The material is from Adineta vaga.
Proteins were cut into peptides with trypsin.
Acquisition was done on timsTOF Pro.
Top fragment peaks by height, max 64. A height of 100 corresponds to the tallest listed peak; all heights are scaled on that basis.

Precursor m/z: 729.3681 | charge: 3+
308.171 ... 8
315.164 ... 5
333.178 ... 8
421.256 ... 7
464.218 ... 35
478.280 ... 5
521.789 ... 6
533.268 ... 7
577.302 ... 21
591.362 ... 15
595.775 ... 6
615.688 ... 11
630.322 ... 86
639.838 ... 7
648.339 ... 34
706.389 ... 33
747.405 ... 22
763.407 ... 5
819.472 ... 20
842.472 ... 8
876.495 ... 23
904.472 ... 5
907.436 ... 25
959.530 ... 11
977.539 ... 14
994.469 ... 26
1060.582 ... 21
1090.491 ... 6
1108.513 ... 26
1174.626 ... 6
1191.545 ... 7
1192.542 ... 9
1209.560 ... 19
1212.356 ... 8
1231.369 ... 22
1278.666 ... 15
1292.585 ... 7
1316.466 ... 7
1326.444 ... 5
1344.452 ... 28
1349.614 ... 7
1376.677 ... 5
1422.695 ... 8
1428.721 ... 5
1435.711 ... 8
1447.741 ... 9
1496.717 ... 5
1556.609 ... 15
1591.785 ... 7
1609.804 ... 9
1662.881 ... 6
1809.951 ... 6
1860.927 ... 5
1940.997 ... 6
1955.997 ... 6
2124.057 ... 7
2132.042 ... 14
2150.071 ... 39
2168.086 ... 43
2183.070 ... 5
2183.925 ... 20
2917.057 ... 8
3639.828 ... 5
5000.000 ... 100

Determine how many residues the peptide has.
It has 21 residues.

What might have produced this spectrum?
GHIIGIDLGTTNSC(cam)VAIMEGK (0.99)

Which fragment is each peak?
333.178: y3
464.218: y4
577.302: y5
648.339: y6
747.405: y7
907.436: y8
994.469: y9
1108.513: y10
1209.560: y11
308.171: b3
421.256: b4
478.280: b5
591.362: b6
706.389: b7
819.472: b8
876.495: b9
977.539: b10
1609.804: b16
315.164: y3-H2O
630.322: y6-H2O
1191.545: y11-H2O
1192.542: y11-NH3
1349.614: y13-H2O
1860.927: y18-H2O
959.530: b10-H2O
1060.582: b11-H2O
1174.626: b12-H2O
1591.785: b16-H2O

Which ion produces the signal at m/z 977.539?
The ion b10 accounts for m/z 977.539: the first 10 residues (GHIIGIDLGT), charge 1+.